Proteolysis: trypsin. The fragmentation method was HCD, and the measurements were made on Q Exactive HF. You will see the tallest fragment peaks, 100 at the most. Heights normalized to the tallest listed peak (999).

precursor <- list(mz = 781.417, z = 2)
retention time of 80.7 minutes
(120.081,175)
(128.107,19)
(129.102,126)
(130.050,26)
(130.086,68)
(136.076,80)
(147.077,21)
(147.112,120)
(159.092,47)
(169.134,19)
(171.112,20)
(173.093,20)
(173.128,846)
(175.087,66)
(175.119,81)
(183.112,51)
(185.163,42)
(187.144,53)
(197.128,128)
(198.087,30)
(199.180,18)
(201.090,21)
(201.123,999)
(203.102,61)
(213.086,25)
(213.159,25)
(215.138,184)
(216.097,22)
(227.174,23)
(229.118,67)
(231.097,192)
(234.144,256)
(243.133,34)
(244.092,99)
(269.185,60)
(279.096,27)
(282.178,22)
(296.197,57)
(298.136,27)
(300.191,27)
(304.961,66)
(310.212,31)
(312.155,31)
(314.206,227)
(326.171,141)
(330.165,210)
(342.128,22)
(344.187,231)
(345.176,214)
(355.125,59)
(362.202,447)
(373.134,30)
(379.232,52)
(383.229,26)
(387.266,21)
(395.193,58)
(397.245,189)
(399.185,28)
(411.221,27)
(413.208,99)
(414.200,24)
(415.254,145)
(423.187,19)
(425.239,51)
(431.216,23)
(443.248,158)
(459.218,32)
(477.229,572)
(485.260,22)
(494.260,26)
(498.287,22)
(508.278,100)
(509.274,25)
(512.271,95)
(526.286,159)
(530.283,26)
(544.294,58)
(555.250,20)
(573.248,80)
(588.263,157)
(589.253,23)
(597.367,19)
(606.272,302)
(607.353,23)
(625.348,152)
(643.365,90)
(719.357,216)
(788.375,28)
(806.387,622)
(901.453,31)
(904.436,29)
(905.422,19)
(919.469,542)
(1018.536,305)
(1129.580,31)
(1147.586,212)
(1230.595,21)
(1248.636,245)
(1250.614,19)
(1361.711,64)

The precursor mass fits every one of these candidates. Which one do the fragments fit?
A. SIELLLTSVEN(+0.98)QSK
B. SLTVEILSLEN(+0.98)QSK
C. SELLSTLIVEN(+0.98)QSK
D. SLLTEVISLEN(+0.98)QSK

Answer D: SLLTEVISLEN(+0.98)QSK.

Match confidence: 0.99
Peak assignments:
147.112	y1
234.144	y2
362.202	y3
477.229	y4
606.272	y5
719.357	y6
806.387	y7
919.469	y8
1018.536	y9
1147.586	y10
1248.636	y11
1361.711	y12
201.123	b2
314.206	b3
415.254	b4
544.294	b5
643.365	b6
129.102	y1-H2O
130.086	y1-NH3
345.176	y3-NH3
459.218	y4-H2O
588.263	y5-H2O
788.375	y7-H2O
901.453	y8-H2O
1129.580	y10-H2O
183.112	b2-H2O
296.197	b3-H2O
397.245	b4-H2O
526.286	b5-H2O
625.348	b6-H2O
173.128	a2
185.163	int VI-CO
187.144	int LT-CO
197.128	int LT-H2O
198.087	int QS-H2O
199.180	int LL-CO
203.102	int TE-CO
213.086	int TE-H2O
213.159	int VI
215.138	int LT
216.097	int QS
227.174	int LL
229.118	int EV
231.097	int TE
243.133	int LE
244.092	int N(+0.98)Q
282.178	int VIS-H2O
300.191	int VIS
312.155	int TEV-H2O
330.165	int TEV
355.125	int EN(+0.98)Q-H2O
373.134	int EN(+0.98)Q
443.248	int LTEV